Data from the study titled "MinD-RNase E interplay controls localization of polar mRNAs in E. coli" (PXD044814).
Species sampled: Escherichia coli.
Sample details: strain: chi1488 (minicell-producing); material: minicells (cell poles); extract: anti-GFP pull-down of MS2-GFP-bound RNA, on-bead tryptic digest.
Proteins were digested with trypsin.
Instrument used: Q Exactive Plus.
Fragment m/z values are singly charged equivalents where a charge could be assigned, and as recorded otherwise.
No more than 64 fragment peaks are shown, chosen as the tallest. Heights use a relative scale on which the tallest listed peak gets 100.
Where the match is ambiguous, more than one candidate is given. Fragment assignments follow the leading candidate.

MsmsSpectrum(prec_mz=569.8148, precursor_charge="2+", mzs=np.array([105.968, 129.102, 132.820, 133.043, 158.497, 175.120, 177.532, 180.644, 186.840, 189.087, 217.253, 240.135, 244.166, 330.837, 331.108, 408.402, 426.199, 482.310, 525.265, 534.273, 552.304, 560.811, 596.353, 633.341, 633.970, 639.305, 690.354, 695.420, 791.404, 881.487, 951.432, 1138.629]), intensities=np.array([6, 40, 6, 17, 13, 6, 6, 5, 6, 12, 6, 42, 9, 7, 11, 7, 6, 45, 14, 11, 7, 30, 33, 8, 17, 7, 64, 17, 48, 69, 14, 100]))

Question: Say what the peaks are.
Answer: y1 = 175.120 | y4 = 482.310 | y5 = 596.353 | y6 = 695.420 | y8 = 881.487 | b2-18 = 240.135 | b4-18 = 426.199 | b5-18 = 525.265 | b6-18 = 639.305 | precursor-18^2 = 560.811 | precursor = 1138.629

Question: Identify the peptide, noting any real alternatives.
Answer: EKGEVNPPLR 0.99

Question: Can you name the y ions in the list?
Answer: y1, y4, y5, y6 and y8.